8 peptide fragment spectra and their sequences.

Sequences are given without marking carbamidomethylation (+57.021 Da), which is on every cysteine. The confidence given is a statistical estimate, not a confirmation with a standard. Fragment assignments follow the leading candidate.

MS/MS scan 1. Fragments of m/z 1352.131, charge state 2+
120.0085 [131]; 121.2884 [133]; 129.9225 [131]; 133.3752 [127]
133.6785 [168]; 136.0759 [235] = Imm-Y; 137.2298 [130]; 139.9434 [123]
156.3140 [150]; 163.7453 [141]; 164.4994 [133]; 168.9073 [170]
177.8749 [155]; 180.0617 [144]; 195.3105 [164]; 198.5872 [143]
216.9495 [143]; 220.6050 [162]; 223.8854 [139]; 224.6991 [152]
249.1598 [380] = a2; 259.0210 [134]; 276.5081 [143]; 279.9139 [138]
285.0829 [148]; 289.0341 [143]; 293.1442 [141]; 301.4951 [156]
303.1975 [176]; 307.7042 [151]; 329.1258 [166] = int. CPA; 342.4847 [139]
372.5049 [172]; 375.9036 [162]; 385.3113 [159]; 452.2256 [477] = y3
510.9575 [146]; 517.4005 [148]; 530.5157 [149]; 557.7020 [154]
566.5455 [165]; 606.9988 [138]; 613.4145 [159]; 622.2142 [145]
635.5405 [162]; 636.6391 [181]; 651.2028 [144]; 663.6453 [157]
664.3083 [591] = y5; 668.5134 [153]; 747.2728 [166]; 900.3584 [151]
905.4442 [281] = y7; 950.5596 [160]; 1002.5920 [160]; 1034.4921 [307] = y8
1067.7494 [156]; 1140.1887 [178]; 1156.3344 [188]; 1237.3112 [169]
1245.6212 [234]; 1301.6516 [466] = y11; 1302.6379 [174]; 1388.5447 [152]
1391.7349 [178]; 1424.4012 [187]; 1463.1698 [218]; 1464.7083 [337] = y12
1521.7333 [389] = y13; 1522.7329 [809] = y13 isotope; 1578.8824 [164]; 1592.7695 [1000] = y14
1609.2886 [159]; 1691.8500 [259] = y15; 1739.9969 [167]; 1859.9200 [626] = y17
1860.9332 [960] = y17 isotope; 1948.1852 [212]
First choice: YIYDQCPAVAGYGPIEQLPDYNR with an M+1 precursor (prob. 85%)

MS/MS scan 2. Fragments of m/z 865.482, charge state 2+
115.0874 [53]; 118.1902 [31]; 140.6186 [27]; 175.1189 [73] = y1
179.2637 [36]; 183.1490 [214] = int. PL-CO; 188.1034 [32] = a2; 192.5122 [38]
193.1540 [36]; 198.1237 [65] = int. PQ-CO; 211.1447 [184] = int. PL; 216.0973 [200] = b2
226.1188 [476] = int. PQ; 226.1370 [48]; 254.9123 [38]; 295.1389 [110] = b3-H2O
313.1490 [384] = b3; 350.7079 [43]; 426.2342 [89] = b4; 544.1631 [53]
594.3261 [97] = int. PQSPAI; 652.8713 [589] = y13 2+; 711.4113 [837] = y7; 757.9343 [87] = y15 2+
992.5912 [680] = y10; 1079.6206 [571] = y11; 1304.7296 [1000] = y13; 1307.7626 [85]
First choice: NTPLPQSPAIPVSGPVR (prob. 90%)

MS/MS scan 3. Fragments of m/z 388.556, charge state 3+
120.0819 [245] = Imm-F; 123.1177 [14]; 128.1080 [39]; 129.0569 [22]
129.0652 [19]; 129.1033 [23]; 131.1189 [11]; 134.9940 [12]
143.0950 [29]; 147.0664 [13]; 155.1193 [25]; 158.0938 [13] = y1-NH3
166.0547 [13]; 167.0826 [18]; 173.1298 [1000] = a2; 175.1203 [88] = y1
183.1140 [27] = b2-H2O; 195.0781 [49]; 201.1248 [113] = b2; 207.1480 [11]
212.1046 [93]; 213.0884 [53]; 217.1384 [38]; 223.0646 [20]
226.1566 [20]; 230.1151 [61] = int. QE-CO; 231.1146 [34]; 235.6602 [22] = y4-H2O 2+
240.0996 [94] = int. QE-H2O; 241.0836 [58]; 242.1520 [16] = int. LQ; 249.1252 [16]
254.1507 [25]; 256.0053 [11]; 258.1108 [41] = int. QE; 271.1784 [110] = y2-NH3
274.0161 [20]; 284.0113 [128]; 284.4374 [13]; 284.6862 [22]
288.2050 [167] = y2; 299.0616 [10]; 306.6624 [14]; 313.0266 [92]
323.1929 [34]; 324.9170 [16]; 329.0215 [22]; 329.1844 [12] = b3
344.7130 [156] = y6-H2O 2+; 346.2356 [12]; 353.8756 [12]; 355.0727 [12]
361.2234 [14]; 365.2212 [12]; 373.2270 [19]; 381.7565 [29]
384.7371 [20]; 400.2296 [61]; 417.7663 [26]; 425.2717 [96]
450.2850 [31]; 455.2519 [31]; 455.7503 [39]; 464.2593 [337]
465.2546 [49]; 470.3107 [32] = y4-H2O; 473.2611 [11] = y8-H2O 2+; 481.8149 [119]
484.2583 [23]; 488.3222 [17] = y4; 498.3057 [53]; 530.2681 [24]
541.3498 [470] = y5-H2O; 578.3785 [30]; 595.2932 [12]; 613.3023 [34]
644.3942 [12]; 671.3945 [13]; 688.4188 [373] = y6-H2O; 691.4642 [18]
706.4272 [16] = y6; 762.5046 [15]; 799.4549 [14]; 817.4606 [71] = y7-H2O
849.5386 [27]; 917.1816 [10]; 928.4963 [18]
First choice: SLQEFATVLR (prob. 98%)

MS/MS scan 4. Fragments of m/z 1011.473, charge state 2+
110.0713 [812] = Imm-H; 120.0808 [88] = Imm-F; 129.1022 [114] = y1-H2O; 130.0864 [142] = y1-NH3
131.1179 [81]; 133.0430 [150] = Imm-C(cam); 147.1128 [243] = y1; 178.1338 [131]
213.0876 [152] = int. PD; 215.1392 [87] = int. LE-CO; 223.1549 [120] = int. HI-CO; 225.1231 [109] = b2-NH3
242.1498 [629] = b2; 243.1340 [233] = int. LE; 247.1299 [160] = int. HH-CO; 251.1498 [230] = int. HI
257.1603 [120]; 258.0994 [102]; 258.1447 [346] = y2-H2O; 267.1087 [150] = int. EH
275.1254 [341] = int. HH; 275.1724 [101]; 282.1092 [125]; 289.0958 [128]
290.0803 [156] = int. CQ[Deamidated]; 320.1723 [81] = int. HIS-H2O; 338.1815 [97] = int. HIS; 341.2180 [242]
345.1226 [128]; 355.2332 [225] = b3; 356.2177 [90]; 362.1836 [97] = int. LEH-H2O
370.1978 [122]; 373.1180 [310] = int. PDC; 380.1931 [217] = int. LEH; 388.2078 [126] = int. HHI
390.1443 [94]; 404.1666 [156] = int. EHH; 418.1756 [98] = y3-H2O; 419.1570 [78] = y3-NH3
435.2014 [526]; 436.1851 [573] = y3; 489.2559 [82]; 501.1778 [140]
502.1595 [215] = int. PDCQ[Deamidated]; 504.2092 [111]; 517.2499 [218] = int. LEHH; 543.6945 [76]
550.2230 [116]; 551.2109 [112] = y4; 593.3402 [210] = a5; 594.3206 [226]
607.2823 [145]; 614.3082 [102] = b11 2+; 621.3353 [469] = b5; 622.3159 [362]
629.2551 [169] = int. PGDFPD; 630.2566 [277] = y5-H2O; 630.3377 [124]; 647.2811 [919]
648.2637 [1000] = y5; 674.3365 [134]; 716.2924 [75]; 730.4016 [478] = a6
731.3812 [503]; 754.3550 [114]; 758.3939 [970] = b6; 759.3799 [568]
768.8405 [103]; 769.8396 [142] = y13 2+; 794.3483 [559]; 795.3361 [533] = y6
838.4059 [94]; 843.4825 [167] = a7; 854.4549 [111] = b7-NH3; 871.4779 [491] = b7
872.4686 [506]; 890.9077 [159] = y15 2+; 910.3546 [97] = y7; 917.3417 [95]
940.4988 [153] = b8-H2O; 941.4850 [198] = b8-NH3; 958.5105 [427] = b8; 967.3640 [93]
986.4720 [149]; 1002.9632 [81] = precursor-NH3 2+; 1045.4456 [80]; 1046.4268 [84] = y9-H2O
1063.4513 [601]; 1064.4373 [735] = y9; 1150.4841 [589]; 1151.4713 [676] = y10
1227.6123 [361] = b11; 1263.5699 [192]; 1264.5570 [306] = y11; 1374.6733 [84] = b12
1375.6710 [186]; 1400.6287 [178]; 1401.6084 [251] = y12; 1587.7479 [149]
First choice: IQLEHHISPGDFPDCQ[Deamidated]K (prob. 98%)

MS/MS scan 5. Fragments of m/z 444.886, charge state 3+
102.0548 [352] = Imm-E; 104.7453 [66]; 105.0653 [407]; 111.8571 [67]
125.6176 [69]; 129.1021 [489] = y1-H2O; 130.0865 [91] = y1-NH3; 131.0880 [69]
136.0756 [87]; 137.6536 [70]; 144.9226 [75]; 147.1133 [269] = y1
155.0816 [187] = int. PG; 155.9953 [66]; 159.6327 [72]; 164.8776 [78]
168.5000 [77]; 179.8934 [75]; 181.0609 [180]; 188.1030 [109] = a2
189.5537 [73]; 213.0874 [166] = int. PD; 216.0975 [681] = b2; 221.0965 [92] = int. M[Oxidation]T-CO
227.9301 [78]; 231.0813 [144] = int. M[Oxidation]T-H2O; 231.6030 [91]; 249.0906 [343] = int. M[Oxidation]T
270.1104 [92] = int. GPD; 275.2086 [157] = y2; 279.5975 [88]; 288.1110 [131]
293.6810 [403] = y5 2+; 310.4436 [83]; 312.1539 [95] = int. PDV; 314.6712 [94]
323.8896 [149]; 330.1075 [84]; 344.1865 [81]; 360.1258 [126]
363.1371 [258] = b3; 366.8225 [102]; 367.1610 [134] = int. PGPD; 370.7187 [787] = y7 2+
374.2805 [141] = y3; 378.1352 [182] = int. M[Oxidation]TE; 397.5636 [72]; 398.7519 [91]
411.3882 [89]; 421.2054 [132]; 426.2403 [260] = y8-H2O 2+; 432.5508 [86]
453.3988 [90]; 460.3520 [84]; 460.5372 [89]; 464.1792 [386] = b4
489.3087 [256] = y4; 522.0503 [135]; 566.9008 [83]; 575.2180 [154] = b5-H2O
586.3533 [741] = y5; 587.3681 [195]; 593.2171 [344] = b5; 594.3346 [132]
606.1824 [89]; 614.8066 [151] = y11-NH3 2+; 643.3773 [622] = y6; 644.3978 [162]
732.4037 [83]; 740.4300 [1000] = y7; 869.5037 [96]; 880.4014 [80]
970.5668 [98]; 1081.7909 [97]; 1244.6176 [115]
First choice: SQM[Oxidation]TEPGPDVKK (prob. 99%)

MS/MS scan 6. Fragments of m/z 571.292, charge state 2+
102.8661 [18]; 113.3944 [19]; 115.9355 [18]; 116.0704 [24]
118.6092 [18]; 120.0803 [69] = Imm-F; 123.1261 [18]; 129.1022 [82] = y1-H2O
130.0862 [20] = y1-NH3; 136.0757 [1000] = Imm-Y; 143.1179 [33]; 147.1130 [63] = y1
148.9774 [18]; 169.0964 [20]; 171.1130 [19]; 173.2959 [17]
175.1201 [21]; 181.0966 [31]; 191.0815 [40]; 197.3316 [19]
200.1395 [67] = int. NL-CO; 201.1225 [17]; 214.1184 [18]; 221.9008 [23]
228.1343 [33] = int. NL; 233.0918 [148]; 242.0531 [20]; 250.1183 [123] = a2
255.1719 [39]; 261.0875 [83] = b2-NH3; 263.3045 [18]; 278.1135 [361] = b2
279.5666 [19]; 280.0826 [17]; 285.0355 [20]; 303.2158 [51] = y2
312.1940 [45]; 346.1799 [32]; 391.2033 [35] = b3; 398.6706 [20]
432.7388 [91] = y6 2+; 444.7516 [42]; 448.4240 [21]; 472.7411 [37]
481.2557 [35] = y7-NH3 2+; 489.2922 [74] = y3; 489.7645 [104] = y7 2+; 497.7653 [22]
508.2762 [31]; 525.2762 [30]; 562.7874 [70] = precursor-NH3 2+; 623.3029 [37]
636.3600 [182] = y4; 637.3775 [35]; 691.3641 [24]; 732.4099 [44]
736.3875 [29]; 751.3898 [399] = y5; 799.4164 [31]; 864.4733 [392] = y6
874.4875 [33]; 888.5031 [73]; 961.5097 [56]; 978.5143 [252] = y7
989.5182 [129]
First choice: YNLDFWRK (prob. 99%)

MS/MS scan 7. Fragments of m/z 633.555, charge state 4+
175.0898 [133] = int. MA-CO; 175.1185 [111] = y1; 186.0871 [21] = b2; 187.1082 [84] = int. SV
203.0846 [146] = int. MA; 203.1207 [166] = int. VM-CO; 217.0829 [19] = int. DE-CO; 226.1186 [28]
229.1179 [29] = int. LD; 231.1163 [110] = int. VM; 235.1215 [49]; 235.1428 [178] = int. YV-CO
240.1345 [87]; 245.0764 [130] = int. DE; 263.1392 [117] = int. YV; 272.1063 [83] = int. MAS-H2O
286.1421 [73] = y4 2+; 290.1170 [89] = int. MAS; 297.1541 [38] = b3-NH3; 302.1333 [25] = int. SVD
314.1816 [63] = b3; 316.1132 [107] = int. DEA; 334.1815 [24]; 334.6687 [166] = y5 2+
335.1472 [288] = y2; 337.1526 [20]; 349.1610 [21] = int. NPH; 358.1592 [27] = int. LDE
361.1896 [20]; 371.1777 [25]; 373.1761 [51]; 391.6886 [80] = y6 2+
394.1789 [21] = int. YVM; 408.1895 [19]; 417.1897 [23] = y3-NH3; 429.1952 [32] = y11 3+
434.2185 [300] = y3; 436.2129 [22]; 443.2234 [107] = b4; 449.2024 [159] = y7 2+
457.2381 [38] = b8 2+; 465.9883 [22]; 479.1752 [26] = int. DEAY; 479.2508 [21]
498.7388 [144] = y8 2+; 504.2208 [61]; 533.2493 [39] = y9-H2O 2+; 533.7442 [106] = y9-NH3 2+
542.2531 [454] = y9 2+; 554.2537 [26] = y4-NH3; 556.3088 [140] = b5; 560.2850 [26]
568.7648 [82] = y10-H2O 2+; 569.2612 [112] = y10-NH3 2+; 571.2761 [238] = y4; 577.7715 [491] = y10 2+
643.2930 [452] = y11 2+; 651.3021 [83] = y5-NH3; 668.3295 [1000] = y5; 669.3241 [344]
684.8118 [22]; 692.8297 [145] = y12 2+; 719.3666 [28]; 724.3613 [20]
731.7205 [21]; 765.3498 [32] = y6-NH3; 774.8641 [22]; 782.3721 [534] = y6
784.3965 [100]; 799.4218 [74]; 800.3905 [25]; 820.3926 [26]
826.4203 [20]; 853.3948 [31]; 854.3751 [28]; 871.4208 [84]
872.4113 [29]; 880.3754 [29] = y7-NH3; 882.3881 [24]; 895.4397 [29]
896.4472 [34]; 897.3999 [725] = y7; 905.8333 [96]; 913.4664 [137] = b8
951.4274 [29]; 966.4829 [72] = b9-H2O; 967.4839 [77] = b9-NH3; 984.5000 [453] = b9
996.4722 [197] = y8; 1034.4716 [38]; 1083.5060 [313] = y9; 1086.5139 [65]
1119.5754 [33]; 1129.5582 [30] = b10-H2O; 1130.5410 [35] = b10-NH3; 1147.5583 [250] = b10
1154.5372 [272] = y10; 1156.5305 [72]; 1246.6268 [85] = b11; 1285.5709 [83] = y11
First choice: ANKEILDEAYVMASVDNPHVCR (prob. 99%)

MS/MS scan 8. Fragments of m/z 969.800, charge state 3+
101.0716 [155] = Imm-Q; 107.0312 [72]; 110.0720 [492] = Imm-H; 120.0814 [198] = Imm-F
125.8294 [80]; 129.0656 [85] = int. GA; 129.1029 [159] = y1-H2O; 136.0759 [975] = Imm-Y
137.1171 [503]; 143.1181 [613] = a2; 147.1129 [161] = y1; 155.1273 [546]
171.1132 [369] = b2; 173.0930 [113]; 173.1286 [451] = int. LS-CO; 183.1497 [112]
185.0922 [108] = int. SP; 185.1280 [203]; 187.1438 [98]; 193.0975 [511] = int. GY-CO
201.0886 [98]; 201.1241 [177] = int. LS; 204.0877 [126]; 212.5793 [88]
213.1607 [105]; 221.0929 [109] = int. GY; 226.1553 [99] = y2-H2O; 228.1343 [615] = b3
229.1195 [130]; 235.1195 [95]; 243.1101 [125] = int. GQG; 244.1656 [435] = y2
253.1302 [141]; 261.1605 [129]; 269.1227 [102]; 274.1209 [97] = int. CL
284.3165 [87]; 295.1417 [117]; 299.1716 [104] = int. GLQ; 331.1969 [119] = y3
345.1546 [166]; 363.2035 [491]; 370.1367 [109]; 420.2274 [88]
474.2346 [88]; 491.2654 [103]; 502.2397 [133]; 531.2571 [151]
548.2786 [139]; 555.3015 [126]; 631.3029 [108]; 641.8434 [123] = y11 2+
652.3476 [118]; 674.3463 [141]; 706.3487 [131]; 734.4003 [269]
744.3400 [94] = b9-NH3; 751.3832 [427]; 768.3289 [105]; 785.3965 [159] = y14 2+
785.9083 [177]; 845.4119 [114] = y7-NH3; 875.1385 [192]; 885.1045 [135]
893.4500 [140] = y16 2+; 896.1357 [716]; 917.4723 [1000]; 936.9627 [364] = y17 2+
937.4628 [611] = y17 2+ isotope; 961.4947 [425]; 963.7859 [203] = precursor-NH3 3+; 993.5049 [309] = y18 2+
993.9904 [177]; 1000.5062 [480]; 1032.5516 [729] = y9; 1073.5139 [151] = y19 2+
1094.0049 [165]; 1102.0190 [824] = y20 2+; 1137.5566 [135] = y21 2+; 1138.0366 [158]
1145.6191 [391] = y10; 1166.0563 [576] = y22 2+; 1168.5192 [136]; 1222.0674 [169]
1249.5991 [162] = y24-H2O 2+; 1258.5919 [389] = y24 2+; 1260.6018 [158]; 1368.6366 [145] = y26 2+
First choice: GIGYGQGAGCLSTDTGEHLGLQFQQSPK with an M+1 precursor (prob. 90%)

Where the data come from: The biological source of the sample is Homo sapiens. Enzymatic digestion was performed using trypsin. Method used for fragmentation: HCD.